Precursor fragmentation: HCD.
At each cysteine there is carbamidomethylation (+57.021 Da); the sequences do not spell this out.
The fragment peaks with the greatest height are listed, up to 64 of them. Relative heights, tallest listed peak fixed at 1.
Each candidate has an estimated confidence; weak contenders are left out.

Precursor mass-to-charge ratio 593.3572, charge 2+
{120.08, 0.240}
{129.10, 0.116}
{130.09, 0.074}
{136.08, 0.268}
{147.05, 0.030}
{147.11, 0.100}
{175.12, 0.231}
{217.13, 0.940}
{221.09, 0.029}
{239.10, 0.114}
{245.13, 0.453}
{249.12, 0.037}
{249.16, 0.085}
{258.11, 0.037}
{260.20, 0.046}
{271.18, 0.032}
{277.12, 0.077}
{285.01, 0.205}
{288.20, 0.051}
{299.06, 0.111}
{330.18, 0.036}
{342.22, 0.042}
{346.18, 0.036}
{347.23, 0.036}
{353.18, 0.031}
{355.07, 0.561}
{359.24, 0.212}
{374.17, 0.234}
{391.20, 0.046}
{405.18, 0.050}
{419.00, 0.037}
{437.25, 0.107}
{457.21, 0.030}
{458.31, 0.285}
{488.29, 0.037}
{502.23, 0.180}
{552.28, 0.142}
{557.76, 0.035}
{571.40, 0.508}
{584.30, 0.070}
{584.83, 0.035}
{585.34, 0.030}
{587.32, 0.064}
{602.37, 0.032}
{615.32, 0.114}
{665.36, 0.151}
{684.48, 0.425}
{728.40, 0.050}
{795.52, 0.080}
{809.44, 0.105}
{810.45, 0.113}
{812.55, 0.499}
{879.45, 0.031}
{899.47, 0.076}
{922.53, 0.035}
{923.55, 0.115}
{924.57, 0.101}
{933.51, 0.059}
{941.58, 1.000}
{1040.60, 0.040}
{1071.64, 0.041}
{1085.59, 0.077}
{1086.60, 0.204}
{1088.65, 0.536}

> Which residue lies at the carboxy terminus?
Arginine, R.

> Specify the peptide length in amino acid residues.
It contains 10 residues.

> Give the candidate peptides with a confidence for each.
  PFEQLLVALR: 0.99

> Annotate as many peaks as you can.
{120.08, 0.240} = imm F
{129.10, 0.116} = n/a
{130.09, 0.074} = n/a
{136.08, 0.268} = n/a
{147.05, 0.030} = n/a
{147.11, 0.100} = n/a
{175.12, 0.231} = y1
{217.13, 0.940} = a2
{221.09, 0.029} = n/a
{239.10, 0.114} = n/a
{245.13, 0.453} = b2
{249.12, 0.037} = int. FE-28
{249.16, 0.085} = n/a
{258.11, 0.037} = int. EQ
{260.20, 0.046} = n/a
{271.18, 0.032} = y2-17
{277.12, 0.077} = int. FE
{285.01, 0.205} = n/a
{288.20, 0.051} = y2
{299.06, 0.111} = n/a
{330.18, 0.036} = n/a
{342.22, 0.042} = y3-17
{346.18, 0.036} = a3
{347.23, 0.036} = n/a
{353.18, 0.031} = n/a
{355.07, 0.561} = n/a
{359.24, 0.212} = y3
{374.17, 0.234} = b3
{391.20, 0.046} = n/a
{405.18, 0.050} = int. FEQ
{419.00, 0.037} = n/a
{437.25, 0.107} = n/a
{457.21, 0.030} = n/a
{458.31, 0.285} = y4
{488.29, 0.037} = n/a
{502.23, 0.180} = b4
{552.28, 0.142} = n/a
{557.76, 0.035} = n/a
{571.40, 0.508} = y5
{584.30, 0.070} = n/a
{584.83, 0.035} = n/a
{585.34, 0.030} = n/a
{587.32, 0.064} = a5
{602.37, 0.032} = n/a
{615.32, 0.114} = b5
{665.36, 0.151} = n/a
{684.48, 0.425} = y6
{728.40, 0.050} = b6
{795.52, 0.080} = y7-17
{809.44, 0.105} = n/a
{810.45, 0.113} = b7-17
{812.55, 0.499} = y7
{879.45, 0.031} = n/a
{899.47, 0.076} = n/a
{922.53, 0.035} = n/a
{923.55, 0.115} = n/a
{924.57, 0.101} = n/a
{933.51, 0.059} = n/a
{941.58, 1.000} = y8
{1040.60, 0.040} = n/a
{1071.64, 0.041} = n/a
{1085.59, 0.077} = n/a
{1086.60, 0.204} = n/a
{1088.65, 0.536} = y9

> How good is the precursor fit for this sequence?
theoretical_mz=593.3531; error=+6.8 ppm.